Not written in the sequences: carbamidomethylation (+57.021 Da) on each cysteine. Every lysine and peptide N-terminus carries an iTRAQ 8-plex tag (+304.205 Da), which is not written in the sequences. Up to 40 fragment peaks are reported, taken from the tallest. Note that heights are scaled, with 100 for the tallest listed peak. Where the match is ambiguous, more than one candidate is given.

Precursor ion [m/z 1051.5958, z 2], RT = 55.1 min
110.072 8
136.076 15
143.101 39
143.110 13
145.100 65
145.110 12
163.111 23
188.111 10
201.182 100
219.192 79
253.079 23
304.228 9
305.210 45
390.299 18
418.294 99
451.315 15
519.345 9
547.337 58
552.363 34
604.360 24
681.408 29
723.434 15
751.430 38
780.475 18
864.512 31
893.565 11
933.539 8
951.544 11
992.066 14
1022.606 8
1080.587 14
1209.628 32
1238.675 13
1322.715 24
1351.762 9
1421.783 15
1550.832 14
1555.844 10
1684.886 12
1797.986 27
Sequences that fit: {"IEGFLSEELVEKT": "99%"}
Modified residues: only the fixed ones | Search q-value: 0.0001 | Protein: SCP2 domain-containing protein (C7M84_020311, A0A3R7MHG5) | Location: 22-34 | Species: Penaeus vannamei | Measured neutral mass: 2101.177 Da | Order not fixed by the main ion series: none
Peak identities:
- 390.30: a1+
- 418.29: b1+
- 519.35: a2+
- 547.34: b2+
- 552.36: y2+
- 604.36: b3+
- 681.41: y3+
- 723.43: a4+
- 751.43: b4+
- 780.48: y4+
- 864.51: b5+
- 893.57: y5+
- 933.54: b6-H2O+
- 951.54: b6+
- 992.07: b12++
- 1022.61: y6+
- 1080.59: b7+
- 1209.63: b8+
- 1238.68: y8+
- 1322.72: b9+
- 1351.76: y9+
- 1421.78: b10+
- 1550.83: b11+
- 1555.84: y11+
- 1684.89: y12+

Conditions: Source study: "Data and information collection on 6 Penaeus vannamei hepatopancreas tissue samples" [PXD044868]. Species sampled: Penaeus vannamei. Proteolysis was carried out with trypsin. MS used: Q Exactive HF.